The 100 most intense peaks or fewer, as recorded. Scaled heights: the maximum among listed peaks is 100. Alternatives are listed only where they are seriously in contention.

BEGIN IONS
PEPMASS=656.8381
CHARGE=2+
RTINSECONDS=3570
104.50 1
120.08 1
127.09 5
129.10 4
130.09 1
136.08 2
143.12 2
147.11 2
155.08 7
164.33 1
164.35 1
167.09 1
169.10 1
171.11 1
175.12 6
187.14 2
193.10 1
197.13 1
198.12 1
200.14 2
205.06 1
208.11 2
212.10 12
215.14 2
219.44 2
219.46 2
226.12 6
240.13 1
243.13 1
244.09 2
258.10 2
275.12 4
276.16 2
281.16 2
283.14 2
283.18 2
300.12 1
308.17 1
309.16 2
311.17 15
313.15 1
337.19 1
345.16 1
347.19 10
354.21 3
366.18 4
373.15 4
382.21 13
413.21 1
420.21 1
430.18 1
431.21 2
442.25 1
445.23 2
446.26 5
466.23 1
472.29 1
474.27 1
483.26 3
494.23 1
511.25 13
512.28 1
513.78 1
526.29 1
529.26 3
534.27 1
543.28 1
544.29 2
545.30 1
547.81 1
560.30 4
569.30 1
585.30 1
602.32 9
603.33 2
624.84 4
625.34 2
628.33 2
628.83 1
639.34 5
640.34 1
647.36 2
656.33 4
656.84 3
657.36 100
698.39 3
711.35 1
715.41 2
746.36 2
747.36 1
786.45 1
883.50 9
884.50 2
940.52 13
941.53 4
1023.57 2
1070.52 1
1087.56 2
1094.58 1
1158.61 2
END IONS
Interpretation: GPAM(ox)GPALGAGIER
Estimated probability: 99%
Other candidates: none in contention
PTMs: oxidation on M4
Calculated monoisotopic mass: 1311.6605 Da
Error: +0.9 ppm
Explained intensity: 30%
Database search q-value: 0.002
Source protein: Heterogeneous nuclear ribonucleoprotein M (HNRNPM, P52272)
Location: 593-606
Protein's organism: Homo sapiens
Cleavage: one end was not made by the enzyme
Order not shown by the fragments: G11-E13
Assigned peaks: 940.52 (y(10)), 883.50 (y(9)), 602.32 (y(6)), 155.08 (b(2)), 175.12 (y(1)), 226.12 (b(3)), 127.09 (a(2)), 941.53 (y(10) 13C), 366.18 (b(5)-CH4SO), 624.84 (p-CH4SO++), 373.15 (b(4)), 656.84 (p++), 698.39 (y(7)-NH3), 884.50 (y(9) 13C), 208.11 (b(3)-H2O), 625.34 (p-CH4SO++ 13C), 628.33 (y(13)++), 544.29 (y(11)++), 715.41 (y(7)), 1158.61 (y(12)), 309.16 (b(4)-CH4SO), 603.33 (y(6) 13C), 1087.56 (y(11)), 647.36 (b(8)-CH4SO), 442.25 (y(9)++), 786.45 (y(8)), 345.16 (a(4)), 474.27 (y(4)), 198.12 (a(3)), 512.28 (y(11)-CH4SO++), 430.18 (b(5)), 545.30 (y(5)), 1070.52 (y(11)-NH3), 711.35 (b(8)), 628.83 (y(13)++ 13C), 534.27 (b(7)-CH4SO), 585.30 (y(6)-NH3)

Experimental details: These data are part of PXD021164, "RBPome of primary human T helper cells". Species of origin: Homo sapiens. Sample details: material: CD4+ T helper cells (TH0 culture); treatment: UV crosslinking; extract: oligo-dT RNA interactome capture eluate, RNase treated. Enzyme: trypsin. MS instrument: Q Exactive HF | fragmentation: HCD.